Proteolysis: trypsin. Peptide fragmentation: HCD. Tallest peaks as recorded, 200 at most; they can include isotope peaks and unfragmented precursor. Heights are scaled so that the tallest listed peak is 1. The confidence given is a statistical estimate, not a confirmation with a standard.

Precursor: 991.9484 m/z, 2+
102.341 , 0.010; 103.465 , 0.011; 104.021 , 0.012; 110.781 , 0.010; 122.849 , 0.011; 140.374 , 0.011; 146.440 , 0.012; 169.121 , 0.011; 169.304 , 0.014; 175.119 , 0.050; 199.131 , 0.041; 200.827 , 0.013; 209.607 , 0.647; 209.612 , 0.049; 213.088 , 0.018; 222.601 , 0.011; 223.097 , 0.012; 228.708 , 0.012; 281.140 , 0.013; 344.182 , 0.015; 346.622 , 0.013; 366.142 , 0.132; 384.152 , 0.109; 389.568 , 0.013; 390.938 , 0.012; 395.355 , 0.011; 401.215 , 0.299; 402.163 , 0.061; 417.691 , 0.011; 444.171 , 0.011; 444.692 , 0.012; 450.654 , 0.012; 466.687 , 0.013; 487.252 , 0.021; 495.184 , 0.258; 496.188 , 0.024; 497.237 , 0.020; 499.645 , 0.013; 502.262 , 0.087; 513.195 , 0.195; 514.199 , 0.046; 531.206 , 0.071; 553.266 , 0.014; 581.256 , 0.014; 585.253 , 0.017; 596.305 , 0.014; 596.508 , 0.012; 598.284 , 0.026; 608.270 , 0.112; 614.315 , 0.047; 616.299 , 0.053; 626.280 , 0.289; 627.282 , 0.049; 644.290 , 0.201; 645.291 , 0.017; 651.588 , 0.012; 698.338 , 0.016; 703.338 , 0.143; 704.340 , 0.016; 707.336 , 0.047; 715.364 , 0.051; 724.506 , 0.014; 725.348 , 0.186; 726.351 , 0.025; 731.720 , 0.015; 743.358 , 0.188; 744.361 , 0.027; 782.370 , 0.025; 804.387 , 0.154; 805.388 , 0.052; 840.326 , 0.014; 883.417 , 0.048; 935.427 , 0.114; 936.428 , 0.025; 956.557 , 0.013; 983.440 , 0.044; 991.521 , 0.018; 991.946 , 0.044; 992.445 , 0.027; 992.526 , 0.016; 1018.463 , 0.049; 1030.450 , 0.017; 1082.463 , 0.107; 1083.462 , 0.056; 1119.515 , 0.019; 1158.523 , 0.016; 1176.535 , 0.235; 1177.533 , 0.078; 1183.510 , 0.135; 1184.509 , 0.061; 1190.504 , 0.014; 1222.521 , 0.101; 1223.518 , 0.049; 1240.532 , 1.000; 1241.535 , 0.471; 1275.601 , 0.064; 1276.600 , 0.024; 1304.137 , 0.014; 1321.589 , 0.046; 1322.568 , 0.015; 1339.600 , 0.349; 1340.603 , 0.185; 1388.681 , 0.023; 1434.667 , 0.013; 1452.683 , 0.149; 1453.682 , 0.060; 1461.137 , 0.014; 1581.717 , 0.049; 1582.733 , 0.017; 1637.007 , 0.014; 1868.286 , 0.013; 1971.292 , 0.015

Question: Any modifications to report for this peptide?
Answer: Yes (oxidation on M11).

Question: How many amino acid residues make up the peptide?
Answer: 19 residues in total.

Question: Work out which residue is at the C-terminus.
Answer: Arginine, R.

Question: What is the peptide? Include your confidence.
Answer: {"EGGGTELVGTM[Oxidation]MTSNTPER": "confident, 99%"}

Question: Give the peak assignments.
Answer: 1240.532 y11, 1241.535 y11+i, 1339.600 y12, 401.215 y3, 626.280 b7-H2O, 1176.535 y11-CH4SO, 644.290 b7, 513.195 b6-H2O, 743.358 b8, 725.348 b8-H2O, 1340.603 y12+i, 804.387 y7, 1452.683 y13, 703.338 y6, 1183.510 y10, 935.427 y8, 384.152 b5-H2O, 1082.463 y9, 1222.521 y11-H2O, 502.262 y4, 1177.533 y11-CH4SO+i, 531.206 b6, 1275.601 y12-CH4SO, 402.163 b5, 1184.509 y10+i, 1453.682 y13+i, 1083.462 y9+i, 616.299 a7, 805.388 y7+i, 715.364 a8, 175.119 y1, 1223.518 y11-H2O+i, 1018.463 y9-CH4SO, 1581.717 y14, 627.282 b7-H2O+i, 883.417 b10-H2O, 514.199 b6-H2O+i, 1321.589 y12-H2O, 991.946 precursor^2, 983.440 precursor-NH3^2, 744.361 b8+i, 992.445 precursor^2+i, 782.370 b9-H2O, 936.428 y8+i, 726.351 b8-H2O+i, 1276.600 y12-CH4SO+i, 1388.681 y13-CH4SO, 1119.515 y10-CH4SO, 1030.450 b11-H2O, 1582.733 y14+i, 645.291 b7+i, 704.340 y6+i, 344.182 int. TEL, 1322.568 y12-NH3, 1434.667 y13-H2O

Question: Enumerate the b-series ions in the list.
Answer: b5, b6, b7 and b8.